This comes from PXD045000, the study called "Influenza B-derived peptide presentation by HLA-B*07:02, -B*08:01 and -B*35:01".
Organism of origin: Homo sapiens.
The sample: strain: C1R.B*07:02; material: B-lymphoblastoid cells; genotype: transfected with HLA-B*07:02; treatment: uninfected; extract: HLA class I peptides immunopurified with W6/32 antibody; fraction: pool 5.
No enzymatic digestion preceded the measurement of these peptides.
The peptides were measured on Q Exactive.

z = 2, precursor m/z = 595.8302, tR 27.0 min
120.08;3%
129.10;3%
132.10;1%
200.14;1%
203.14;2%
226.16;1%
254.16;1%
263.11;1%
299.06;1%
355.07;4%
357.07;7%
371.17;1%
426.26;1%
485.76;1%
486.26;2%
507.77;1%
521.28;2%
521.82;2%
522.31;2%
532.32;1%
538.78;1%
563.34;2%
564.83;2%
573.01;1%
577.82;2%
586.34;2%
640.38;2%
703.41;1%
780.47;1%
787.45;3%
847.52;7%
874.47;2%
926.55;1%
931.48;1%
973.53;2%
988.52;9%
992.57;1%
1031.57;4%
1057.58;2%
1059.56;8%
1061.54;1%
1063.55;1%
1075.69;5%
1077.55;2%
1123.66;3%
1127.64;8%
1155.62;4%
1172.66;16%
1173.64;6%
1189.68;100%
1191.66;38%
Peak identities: 132.10 is y1 | 203.14 is y2 | 226.16 is b2 | 640.38 is b7 | 787.45 is b8 | 988.52 is b10 | 1059.56 is b11 | 485.76 is b10-18^2 | 521.28 is b11-18^2 | 1031.57 is a11
Plausible peptides:
1. KPKTGGAFSNAL: strong
Modifications: none; Calculated mass: 1189.6455 Da; Backbone bonds with an ion: 5 of 11; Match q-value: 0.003; Stretches of unproven order: K1-P2, K3-A7, S9-N10